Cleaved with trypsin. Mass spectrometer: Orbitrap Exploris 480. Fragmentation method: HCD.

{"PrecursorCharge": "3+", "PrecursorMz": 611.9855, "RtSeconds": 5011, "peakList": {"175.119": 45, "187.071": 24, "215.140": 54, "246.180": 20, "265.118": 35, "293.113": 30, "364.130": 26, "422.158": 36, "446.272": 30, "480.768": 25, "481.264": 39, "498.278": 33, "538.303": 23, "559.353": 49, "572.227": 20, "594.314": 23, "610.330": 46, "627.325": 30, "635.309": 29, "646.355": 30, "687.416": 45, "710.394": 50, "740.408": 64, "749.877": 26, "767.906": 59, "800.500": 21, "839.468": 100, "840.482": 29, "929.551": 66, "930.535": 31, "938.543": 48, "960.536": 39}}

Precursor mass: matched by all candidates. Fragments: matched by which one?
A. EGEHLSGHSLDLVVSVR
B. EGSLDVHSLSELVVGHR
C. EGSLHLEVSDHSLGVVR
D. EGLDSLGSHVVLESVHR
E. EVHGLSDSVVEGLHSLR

Choose D, EGLDSLGSHVVLESVHR.

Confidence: almost certain
Assignments: 839.468 (y7); 740.408 (y6); 767.906 (y14++); 710.394 (y13++); 938.543 (y8); 610.330 (y11++); 175.119 (y1); 498.278 (y4); 627.325 (y5); 187.071 (b2); 538.303 (y9++)